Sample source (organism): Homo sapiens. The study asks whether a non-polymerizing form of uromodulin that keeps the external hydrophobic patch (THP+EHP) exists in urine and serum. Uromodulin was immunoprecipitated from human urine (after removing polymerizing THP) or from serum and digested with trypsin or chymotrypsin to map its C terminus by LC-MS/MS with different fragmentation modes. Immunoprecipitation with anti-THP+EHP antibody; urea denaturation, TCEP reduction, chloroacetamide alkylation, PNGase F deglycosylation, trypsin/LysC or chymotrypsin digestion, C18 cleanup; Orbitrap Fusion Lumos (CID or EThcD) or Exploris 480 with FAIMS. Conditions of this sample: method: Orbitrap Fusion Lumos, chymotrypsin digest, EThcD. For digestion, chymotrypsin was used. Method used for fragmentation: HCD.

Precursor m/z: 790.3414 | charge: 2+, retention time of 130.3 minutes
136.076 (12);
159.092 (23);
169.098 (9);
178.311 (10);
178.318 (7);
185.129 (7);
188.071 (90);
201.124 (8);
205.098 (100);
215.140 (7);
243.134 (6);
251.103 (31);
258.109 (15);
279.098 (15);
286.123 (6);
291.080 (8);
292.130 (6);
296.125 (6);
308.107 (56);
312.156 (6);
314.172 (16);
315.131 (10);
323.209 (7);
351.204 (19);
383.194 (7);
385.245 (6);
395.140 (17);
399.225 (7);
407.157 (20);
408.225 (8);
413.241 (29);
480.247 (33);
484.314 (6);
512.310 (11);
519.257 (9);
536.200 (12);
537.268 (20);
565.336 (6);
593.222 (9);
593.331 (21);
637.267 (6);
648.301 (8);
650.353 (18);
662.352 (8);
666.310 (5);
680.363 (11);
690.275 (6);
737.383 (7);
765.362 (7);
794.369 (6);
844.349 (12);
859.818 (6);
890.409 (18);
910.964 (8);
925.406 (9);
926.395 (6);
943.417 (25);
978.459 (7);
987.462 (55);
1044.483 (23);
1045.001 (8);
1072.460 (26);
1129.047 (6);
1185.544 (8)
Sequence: DYQEGPPGVEISCW
How sure: firm
Formula: C70H98N16O24S
Calculated monoisotopic mass: 1578.6661 Da
Matched intensity: 63%
Backbone bonds with an ion: 11 of 13
Source protein: Inter-alpha-trypsin inhibitor heavy chain H4 (ITIH4, Q14624)
Residues: 913-926
Species: Homo sapiens
Order not fixed by the main ion series: D1-Y2, P7-G8
Explained peaks:
Imm-Y	136.076
Imm-W	159.092
IS internal	201.124
y1	205.098
EI-CO internal	215.140
EI internal	243.134
a2	251.103
QE internal	258.109
b2	279.098
YQ internal	292.130
y2	308.107
QEG internal	315.131
PPGV internal	351.204
PGVE internal	383.194
y3	395.140
GVEI internal	399.225
b3	407.157
PPGVE internal	480.247
b4	536.200
b5	593.222
PPGVEI internal	593.331
y5	637.267
b6	690.275
b8	844.349
y8	890.409
b9-H2O	925.406
b9-NH3	926.395
b9	943.417
y9	987.462
y10	1044.483
b10	1072.460
b11	1185.544